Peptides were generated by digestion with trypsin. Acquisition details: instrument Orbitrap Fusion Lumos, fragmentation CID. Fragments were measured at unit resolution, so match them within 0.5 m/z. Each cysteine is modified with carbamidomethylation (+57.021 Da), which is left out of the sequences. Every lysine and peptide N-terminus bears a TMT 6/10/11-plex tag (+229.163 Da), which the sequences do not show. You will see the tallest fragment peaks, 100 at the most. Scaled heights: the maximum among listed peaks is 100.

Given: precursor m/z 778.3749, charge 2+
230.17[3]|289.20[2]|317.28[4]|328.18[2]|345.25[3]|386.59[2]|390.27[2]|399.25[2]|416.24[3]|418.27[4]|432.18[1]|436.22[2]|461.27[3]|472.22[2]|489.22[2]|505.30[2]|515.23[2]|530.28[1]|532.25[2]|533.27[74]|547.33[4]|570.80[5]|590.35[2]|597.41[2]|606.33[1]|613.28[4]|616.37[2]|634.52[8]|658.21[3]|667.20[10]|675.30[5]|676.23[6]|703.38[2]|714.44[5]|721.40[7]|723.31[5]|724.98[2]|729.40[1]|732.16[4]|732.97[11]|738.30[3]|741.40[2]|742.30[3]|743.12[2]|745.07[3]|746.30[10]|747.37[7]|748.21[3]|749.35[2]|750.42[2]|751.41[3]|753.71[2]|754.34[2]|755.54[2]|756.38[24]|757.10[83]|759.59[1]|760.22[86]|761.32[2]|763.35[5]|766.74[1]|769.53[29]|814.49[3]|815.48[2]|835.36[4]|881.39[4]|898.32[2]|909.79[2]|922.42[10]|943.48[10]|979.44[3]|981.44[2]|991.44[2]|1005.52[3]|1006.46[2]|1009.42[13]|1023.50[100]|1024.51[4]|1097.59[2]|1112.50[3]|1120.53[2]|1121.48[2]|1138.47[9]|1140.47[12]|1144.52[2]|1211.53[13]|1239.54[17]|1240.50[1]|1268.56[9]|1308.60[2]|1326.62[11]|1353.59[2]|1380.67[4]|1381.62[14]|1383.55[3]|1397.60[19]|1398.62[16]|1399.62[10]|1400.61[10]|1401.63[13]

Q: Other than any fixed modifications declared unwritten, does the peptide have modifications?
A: None to report.

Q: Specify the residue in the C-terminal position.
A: R (arginine).

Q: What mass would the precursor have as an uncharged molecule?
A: Evaluating 2 × (m/z − 1.00728) gives 1554.735 Da.

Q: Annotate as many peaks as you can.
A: 289.20 -> a1, 317.28 -> b1, 345.25 -> y3, 390.27 -> a2, 416.24 -> y4, 418.27 -> b2, 505.30 -> a3, 515.23 -> b3-H2O, 533.27 -> b3, 547.33 -> y5, 634.52 -> b4, 675.30 -> y6, 703.38 -> b5-H2O, 721.40 -> b5, 769.53 -> p-H2O++, 835.36 -> y7, 881.39 -> b6, 922.42 -> y8, 981.44 -> a7, 991.44 -> b7-H2O, 1005.52 -> y9-H2O, 1009.42 -> b7, 1023.50 -> y9, 1024.51 -> y9 M+1, 1112.50 -> a8, 1120.53 -> y10-H2O, 1138.47 -> y10, 1140.47 -> b8, 1211.53 -> b9, 1239.54 -> y11, 1268.56 -> b10, 1353.59 -> a11, 1381.62 -> b11

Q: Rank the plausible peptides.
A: STDTSCQMAGLR
Certainty: very high